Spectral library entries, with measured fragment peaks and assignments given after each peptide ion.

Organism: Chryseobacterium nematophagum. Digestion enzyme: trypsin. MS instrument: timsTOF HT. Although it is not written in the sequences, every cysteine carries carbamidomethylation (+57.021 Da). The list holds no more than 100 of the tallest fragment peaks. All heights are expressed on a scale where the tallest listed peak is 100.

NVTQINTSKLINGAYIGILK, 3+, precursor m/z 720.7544
(2038.154, 4)
(1948.131, 11)
(1930.085, 2) [y18-NH3]
(1929.120, 9) [y18-H2O]
(1912.065, 6)
(1841.890, 2)
(1828.054, 7) [y17-H2O]
(1699.995, 3) [y16-H2O]
(1604.936, 13) [y15]
(1586.910, 2) [y15-H2O]
(1419.750, 3)
(1377.712, 3)
(1193.658, 11)
(1175.631, 2)
(1175.616, 3)
(1115.597, 10)
(1115.589, 3)
(1099.624, 3) [b10]
(1062.637, 1)
(1061.647, 3) [y10]
(1053.597, 2)
(1029.098, 2)
(1006.584, 2)
(999.589, 2)
(999.569, 2)
(993.536, 4)
(979.495, 3)
(974.548, 2)
(974.069, 36) [y18++]
(970.574, 3)
(970.521, 4)
(968.531, 33) [b9-H2O]
(948.551, 11) [y9]
(923.542, 8) [y17++]
(886.500, 3)
(859.515, 14) [y16++]
(834.517, 3) [y8]
(834.498, 3)
(825.466, 2)
(803.480, 3)
(792.464, 2)
(787.923, 3)
(777.481, 2) [y7]
(771.430, 8)
(770.478, 4)
(770.453, 100)
(770.411, 2)
(770.384, 2)
(752.383, 3)
(745.952, 2) [y14++]
(736.386, 1)
(715.084, 2) [precursor-NH3+++]
(713.429, 9)
(709.072, 2)
(706.448, 4) [y6]
(698.051, 2)
(688.375, 3)
(679.379, 2)
(668.880, 2)
(665.305, 3)
(651.913, 2) [y12++]
(636.029, 2)
(616.361, 2)
(615.343, 6)
(614.365, 37)
(608.291, 16)
(592.339, 2)
(580.308, 1)
(580.291, 3)
(579.322, 2)
(558.310, 2)
(556.309, 2) [b5]
(543.388, 3) [y5]
(540.298, 3)
(509.221, 3)
(502.242, 2)
(479.261, 2)
(462.233, 2)
(461.219, 4)
(461.214, 2)
(445.225, 3)
(430.302, 2) [y4]
(427.239, 2)
(410.210, 7)
(404.227, 3)
(403.175, 3)
(387.193, 2)
(382.210, 2)
(365.184, 3)
(362.149, 3)
(351.203, 2)
(346.160, 2)
(343.196, 2) [int(TQI)]
(334.154, 3)
(329.128, 5)
(328.170, 2)
(318.159, 2)
(263.142, 2)
(263.135, 3)
(235.145, 4)
Conf.: very high, 99%

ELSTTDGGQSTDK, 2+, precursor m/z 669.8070
(1338.708, 14)
(1338.607, 29) [precursor]
(1338.557, 5)
(1302.587, 34)
(1293.593, 3)
(1284.568, 36)
(1271.586, 5)
(1266.561, 14)
(1221.545, 5)
(1213.556, 5)
(1209.559, 9) [y12]
(1173.557, 6)
(1098.448, 2)
(1096.477, 82) [y11]
(1096.465, 9)
(1078.458, 10) [y11-H2O]
(1078.437, 8)
(1060.454, 33) [b11-NH3]
(1042.433, 8)
(1033.446, 4)
(1009.445, 56) [y10]
(991.445, 5)
(991.437, 8) [y10-H2O]
(991.421, 5)
(973.437, 8)
(955.417, 3)
(950.367, 2)
(908.422, 2)
(908.403, 7)
(908.396, 89) [y9]
(891.361, 2) [y9-NH3]
(889.377, 11) [b9]
(807.378, 2)
(807.348, 100) [y8]
(807.322, 5)
(790.343, 6)
(789.349, 3)
(789.336, 5) [y8-H2O]
(771.315, 3)
(762.289, 2)
(743.314, 3) [b8-H2O]
(692.324, 61) [y7]
(661.324, 2)
(661.243, 6)
(660.800, 10) [precursor-H2O++]
(660.774, 2)
(651.782, 5)
(647.285, 3) [b6]
(638.790, 3)
(635.300, 12) [y6]
(635.289, 5)
(634.942, 2)
(629.794, 3)
(629.779, 5)
(629.286, 3) [b6-H2O]
(629.258, 2)
(625.775, 2)
(610.784, 2)
(603.271, 2)
(601.265, 3)
(593.254, 3)
(583.270, 3)
(578.289, 5) [y5]
(577.272, 9)
(568.810, 3)
(561.264, 5)
(552.783, 3)
(548.746, 10) [y11++]
(541.233, 2)
(540.244, 3)
(539.733, 3) [y11-H2O++]
(532.258, 3) [b5]
(528.208, 2)
(524.731, 3)
(515.258, 4)
(513.242, 9)
(503.265, 5)
(496.242, 20)
(496.212, 4) [y10-H2O++]
(478.230, 8)
(478.216, 4)
(459.178, 3)
(451.243, 3)
(450.223, 14) [y4]
(450.214, 13)
(432.222, 2)
(413.205, 8) [b4-H2O]
(395.194, 25)
(369.137, 4)
(367.202, 4)
(363.189, 5) [y3]
(349.140, 2)
(344.182, 2)
(312.156, 10) [b3-H2O]
(312.150, 4)
(294.145, 2)
(243.139, 2)
(243.131, 3) [b2]
(215.142, 4)
(215.138, 3) [a2]
Conf.: very high, 99%

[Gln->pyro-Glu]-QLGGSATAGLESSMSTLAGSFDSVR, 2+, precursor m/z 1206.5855
(2413.173, 29)
(2413.095, 11)
(2411.283, 49)
(2411.240, 100)
(2394.132, 13)
(2085.044, 9)
(1986.002, 15)
(1914.963, 7)
(1690.754, 3)
(1686.818, 3) [y16]
(1573.730, 7) [y15]
(1443.663, 10) [b16-H2O]
(1398.768, 5)
(1373.627, 6)
(1358.671, 4)
(1270.610, 8) [y12]
(1233.538, 3)
(1220.514, 3)
(1209.555, 3)
(1209.023, 4)
(1198.515, 3)
(1198.171, 3)
(1198.077, 18) [precursor-NH3++]
(1191.144, 3)
(1189.567, 3)
(1176.549, 4)
(1142.602, 3)
(1139.577, 10) [y11]
(1139.553, 3)
(1120.648, 3)
(1114.569, 4)
(1103.538, 4)
(1102.106, 4)
(1101.079, 4)
(1094.511, 4) [y23++]
(1085.552, 4)
(1075.599, 3)
(1055.517, 5)
(1055.494, 7) [b12]
(1053.563, 3)
(1052.540, 5) [y10]
(1045.551, 4)
(1028.518, 4)
(977.467, 3)
(968.466, 15) [b11]
(959.991, 3)
(958.455, 4) [y19++]
(951.499, 10) [y9]
(946.514, 3)
(946.476, 7)
(922.913, 4)
(922.382, 3)
(892.466, 4)
(878.521, 3)
(872.928, 6) [y17++ isotope]
(872.424, 3) [y17++]
(859.896, 3)
(838.417, 32)
(838.395, 16) [y8]
(834.494, 3)
(801.452, 3)
(768.401, 5)
(768.380, 17)
(767.362, 32) [y7]
(762.388, 6)
(745.372, 3)
(726.343, 14) [b9]
(718.305, 5)
(716.306, 4)
(710.354, 8) [y6]
(705.439, 4)
(699.306, 3)
(670.326, 7) [y13-H2O++]
(669.323, 7) [b8]
(652.308, 13)
(651.311, 8) [b8-H2O]
(651.290, 5)
(643.327, 3)
(631.339, 3)
(630.316, 5)
(623.316, 9) [y5]
(623.305, 3)
(623.283, 4)
(580.269, 17) [b7-H2O]
(568.316, 4)
(515.266, 3)
(485.271, 4)
(479.566, 3)
(479.232, 6) [b6-H2O]
(476.241, 4) [y4]
(471.337, 3)
(467.256, 3)
(409.251, 4)
(407.914, 4)
(385.242, 7)
(363.221, 5)
(361.224, 5) [y3]
(328.221, 4)
(309.152, 3)
(215.142, 3)
Conf.: very high, 99%

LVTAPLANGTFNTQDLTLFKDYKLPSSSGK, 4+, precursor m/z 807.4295
(3230.755, 3)
(3230.648, 2)
(3210.662, 3)
(3208.693, 2)
(3013.533, 9)
(2915.450, 2)
(2913.486, 13) [y27]
(2897.504, 2)
(2845.482, 3)
(2843.526, 2)
(2842.451, 100) [y26]
(2827.428, 3)
(2826.469, 8)
(2824.442, 15) [y26-H2O]
(2808.427, 2)
(2745.403, 7) [y25]
(2632.305, 31) [y24]
(2617.304, 3)
(2614.289, 3) [y24-H2O]
(2561.275, 17) [y23]
(2544.276, 5) [y23-NH3]
(2450.250, 2)
(2450.226, 2)
(2429.223, 2) [y22-H2O]
(2373.205, 2) [y21-NH3]
(2341.191, 2)
(2292.159, 2)
(2288.177, 4)
(2245.112, 2)
(2143.075, 3)
(2142.115, 6) [y19]
(2126.061, 2)
(2028.055, 9) [y18]
(2009.050, 3)
(1997.011, 2)
(1930.062, 2)
(1926.004, 8)
(1923.993, 2)
(1798.975, 9) [y16]
(1710.798, 2)
(1683.935, 4) [y15]
(1628.781, 2)
(1613.817, 2)
(1604.836, 2)
(1570.852, 4) [y14]
(1569.840, 2)
(1469.796, 4) [y13]
(1401.636, 2)
(1246.644, 2)
(1225.119, 3)
(1220.616, 8)
(1209.644, 3) [y11]
(1208.649, 2)
(1195.616, 2) [y21++]
(1145.589, 2)
(1115.559, 3)
(1105.568, 3)
(1099.560, 2)
(1081.556, 2) [y10]
(1073.064, 2)
(1032.520, 2)
(1014.528, 5) [y18++]
(1001.527, 10)
(976.497, 18)
(966.527, 7) [y9]
(964.021, 2) [y17++]
(955.501, 4) [y17-NH3++]
(938.515, 2) [b10]
(921.503, 2) [b25+++]
(920.450, 2)
(916.468, 3)
(915.448, 2)
(900.493, 6)
(870.416, 4)
(804.448, 21)
(717.415, 2)
(700.353, 2)
(689.363, 2)
(689.348, 2)
(675.369, 3) [y7]
(672.336, 3)
(626.313, 2)
(624.326, 2)
(624.315, 2)
(615.363, 2)
(587.305, 2)
(576.280, 2)
(562.285, 7) [y6]
(554.300, 2)
(544.277, 2) [y6-H2O]
(537.270, 2)
(536.281, 2)
(525.259, 2)
(516.294, 3)
(454.261, 2)
(385.248, 2) [b4]
(369.227, 2)
(367.236, 4) [b4-H2O]
(314.208, 5) [b3]
(296.196, 4) [b3-H2O]
Conf.: very high, 99%

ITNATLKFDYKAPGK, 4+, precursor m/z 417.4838
(1267.705, 39) [y11]
(1166.654, 38) [y10]
(1053.576, 19) [y9]
(1038.565, 19)
(1020.556, 32)
(950.526, 10)
(925.483, 100) [y8]
(891.492, 10)
(891.459, 31)
(875.437, 10)
(866.474, 21)
(856.421, 12)
(801.375, 10)
(785.421, 16)
(779.387, 12)
(778.407, 60) [y7]
(768.401, 11) [y14-H2O++]
(760.393, 14) [y7-H2O]
(753.400, 24)
(753.388, 25)
(744.936, 11)
(735.392, 13)
(735.373, 16)
(726.879, 10)
(722.368, 20)
(720.370, 10)
(718.885, 11)
(718.406, 10)
(690.384, 9)
(682.352, 27)
(680.338, 10)
(677.371, 26)
(676.367, 26)
(675.388, 25)
(670.381, 43)
(669.868, 31) [y12++]
(666.366, 10)
(664.384, 19)
(663.388, 17) [y6]
(661.372, 13) [y12-NH3++]
(658.358, 11)
(649.352, 17)
(646.339, 27)
(645.380, 11)
(636.826, 14)
(631.349, 38)
(625.314, 22)
(625.299, 85)
(625.284, 25)
(617.338, 16)
(606.339, 15)
(603.871, 12)
(600.328, 10)
(597.324, 11) [b6-NH3]
(590.206, 37)
(590.191, 12)
(576.807, 13)
(562.215, 47)
(561.341, 11)
(561.312, 10)
(554.254, 11)
(539.288, 11)
(527.812, 17)
(527.789, 48)
(526.268, 28)
(509.282, 13)
(506.286, 20)
(500.320, 49) [y5]
(486.283, 11)
(478.226, 15)
(467.582, 13)
(454.161, 10)
(451.228, 10)
(446.927, 10) [y12+++]
(445.164, 13)
(443.140, 73)
(430.189, 10)
(428.202, 12)
(407.745, 13)
(391.233, 13)
(391.204, 16)
(388.190, 9)
(386.215, 9)
(377.205, 10)
(374.220, 11)
(374.195, 11)
(372.225, 56) [y4]
(372.213, 13)
(360.680, 11)
(354.213, 17) [y4-H2O]
(345.185, 13)
(336.137, 9)
(301.187, 70) [y3]
(301.179, 20)
(291.094, 10)
(289.656, 16)
(275.082, 9)
(269.122, 12)
(242.188, 9)
(196.118, 11)
Conf.: very high, 99%

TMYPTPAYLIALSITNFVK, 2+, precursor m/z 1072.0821
(2146.157, 20)
(2143.147, 100) [precursor]
(2128.157, 2)
(2125.132, 14)
(2042.100, 1) [y18]
(1911.059, 67) [y17]
(1893.074, 3)
(1893.038, 2) [y17-H2O]
(1748.001, 98) [y16]
(1729.983, 8) [y16-H2O]
(1652.937, 4)
(1551.874, 3)
(1550.929, 2)
(1550.912, 13) [y14 isotope]
(1549.896, 9) [y14]
(1381.809, 5) [y12]
(1335.717, 2)
(1335.704, 2) [b12]
(1223.617, 2)
(1218.742, 8) [y11]
(1152.600, 1)
(1151.579, 1) [b10]
(1106.647, 5)
(1105.659, 6) [y10]
(1104.605, 1)
(1063.562, 3) [precursor-NH3++]
(1062.850, 1)
(1038.495, 4) [b9]
(1027.534, 1)
(994.561, 3)
(992.576, 17) [y9]
(941.551, 2)
(941.534, 2)
(940.549, 2)
(925.411, 7) [b8]
(924.558, 2)
(922.553, 2)
(921.533, 9) [y8]
(898.427, 1)
(875.536, 3)
(875.521, 3)
(874.990, 10)
(866.497, 4)
(817.477, 2)
(809.474, 3)
(809.440, 9)
(808.456, 7) [y7]
(793.949, 1)
(776.483, 1)
(776.448, 7)
(775.452, 6) [y14++]
(763.360, 2)
(762.368, 2)
(762.344, 5) [b7]
(761.319, 2)
(757.417, 2)
(756.424, 7)
(740.405, 1)
(721.426, 3) [y6]
(643.348, 6) [int(PTPAYL)]
(643.340, 4)
(629.367, 3) [int(PAYLIA)]
(610.346, 1)
(608.343, 4) [y5]
(608.335, 2)
(599.294, 1)
(595.275, 1)
(594.260, 19) [b5]
(576.261, 3)
(576.247, 5) [b5-H2O]
(576.237, 1)
(568.774, 1)
(567.257, 1)
(564.246, 1)
(559.325, 1)
(558.325, 1) [int(PAYLI)]
(548.244, 1)
(530.259, 5) [int(PTPAY)]
(509.275, 1)
(508.300, 2)
(507.298, 1)
(507.288, 2) [y4]
(502.265, 2)
(493.215, 3) [b4]
(493.202, 4)
(420.160, 1)
(417.246, 1)
(397.171, 1)
(396.156, 11) [b3]
(367.199, 4) [int(PTPA)]
(362.170, 8) [int(YPT)]
(351.137, 2)
(344.156, 1)
(307.131, 1)
(233.099, 3) [b2]
(205.102, 1) [a2]
Conf.: very high, 99%